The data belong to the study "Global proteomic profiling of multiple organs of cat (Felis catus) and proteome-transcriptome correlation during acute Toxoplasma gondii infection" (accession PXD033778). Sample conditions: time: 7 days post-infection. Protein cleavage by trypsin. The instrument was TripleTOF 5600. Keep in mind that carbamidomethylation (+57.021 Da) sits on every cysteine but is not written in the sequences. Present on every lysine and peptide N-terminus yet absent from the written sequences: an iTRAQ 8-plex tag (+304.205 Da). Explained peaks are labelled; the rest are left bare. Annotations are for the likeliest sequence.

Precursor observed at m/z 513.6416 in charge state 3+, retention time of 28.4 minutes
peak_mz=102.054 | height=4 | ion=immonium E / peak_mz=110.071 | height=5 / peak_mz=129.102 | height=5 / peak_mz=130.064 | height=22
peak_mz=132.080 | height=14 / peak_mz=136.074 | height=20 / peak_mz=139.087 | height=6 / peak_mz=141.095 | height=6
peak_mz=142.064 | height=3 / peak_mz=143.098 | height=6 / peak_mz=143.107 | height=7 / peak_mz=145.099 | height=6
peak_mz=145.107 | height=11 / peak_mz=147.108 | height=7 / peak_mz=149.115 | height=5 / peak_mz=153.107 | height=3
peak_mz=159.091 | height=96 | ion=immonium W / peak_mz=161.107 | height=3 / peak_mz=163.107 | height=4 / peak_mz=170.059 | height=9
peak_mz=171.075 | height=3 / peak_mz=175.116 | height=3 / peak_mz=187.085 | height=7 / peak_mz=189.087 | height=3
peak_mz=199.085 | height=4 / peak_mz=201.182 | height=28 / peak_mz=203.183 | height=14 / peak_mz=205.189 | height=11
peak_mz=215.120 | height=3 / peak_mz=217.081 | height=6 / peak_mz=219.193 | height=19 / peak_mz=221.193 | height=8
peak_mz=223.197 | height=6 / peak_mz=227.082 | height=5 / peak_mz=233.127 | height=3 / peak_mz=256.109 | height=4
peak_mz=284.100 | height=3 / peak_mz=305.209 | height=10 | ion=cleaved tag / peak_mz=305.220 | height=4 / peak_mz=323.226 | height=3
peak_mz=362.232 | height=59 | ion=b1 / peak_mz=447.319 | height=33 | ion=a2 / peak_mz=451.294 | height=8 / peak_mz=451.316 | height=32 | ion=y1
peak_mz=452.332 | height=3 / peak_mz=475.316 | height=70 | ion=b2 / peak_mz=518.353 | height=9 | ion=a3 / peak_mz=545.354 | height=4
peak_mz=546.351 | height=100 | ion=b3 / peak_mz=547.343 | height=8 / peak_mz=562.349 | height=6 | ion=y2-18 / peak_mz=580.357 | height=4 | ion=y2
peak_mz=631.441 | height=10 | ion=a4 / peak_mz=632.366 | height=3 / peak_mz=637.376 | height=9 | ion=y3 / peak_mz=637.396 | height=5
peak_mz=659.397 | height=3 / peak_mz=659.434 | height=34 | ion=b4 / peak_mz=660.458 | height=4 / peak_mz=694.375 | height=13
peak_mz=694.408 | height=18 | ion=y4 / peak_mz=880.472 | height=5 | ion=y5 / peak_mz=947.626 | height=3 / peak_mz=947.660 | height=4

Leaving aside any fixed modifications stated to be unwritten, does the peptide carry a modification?
The answer is no.

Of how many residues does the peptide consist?
Residues: 9.

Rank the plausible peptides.
1) GIALWGGEK [99%]

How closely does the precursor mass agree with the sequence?
With a calculated m/z of 513.6432, the error comes to -3.1 ppm.

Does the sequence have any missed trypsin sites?
It has none.

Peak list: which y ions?
y1, y2, y3, y4 and y5.